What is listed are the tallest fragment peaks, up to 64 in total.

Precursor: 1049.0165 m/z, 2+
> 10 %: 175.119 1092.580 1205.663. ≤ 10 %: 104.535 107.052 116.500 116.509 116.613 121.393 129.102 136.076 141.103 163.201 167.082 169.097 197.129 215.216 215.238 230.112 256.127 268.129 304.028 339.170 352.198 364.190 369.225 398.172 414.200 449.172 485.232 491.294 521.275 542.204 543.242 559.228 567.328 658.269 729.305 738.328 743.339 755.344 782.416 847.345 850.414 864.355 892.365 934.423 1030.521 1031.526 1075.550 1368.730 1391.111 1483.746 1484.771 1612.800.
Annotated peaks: y1 +R = 175.119; y3 +PP = 369.225; y5 +PT = 567.328; y7 +NT = 782.416; y10 +PNV = 1092.580; y11 +I = 1205.663; y12 +Y = 1368.730; y13 +D = 1483.746; y14 +E = 1612.800; b2 +AP = 169.097; b3 +S = 256.127; b5 +TQ = 485.232; b7 +ED = 729.305; b8 +Y = 892.365; y3-NH3 = 352.198; y10-NH3 = 1075.550; b4-H2O = 339.170; a2 = 141.103; int TQ = 230.112; int PSTQ = 414.200; int PSTQE = 543.242; int PSTQED = 658.269; Imm-Y = 136.076
Rank 1: APSTQEDYIPNVNTPTPPR (near certain, 99%)
Modified residues: none; Elemental formula: C91H141N25O32; Calculated mass: 2096.0174 Da; Error: +0.5 ppm; Intensity explained: 66%; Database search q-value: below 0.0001; Neutral mass: 2096.018 Da; Stretches of unproven order: A1-P2, T4-Q5, P10-V12, N13-T14, P15-T16

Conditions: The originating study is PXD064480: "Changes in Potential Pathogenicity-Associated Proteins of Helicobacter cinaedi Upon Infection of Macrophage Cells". The material is from Helicobacter cinaedi CCUG 18818 = ATCC BAA-847. The sample: strain: ATCC BAA-847. For digestion, trypsin was used. Note that the instrument was Q Exactive HF.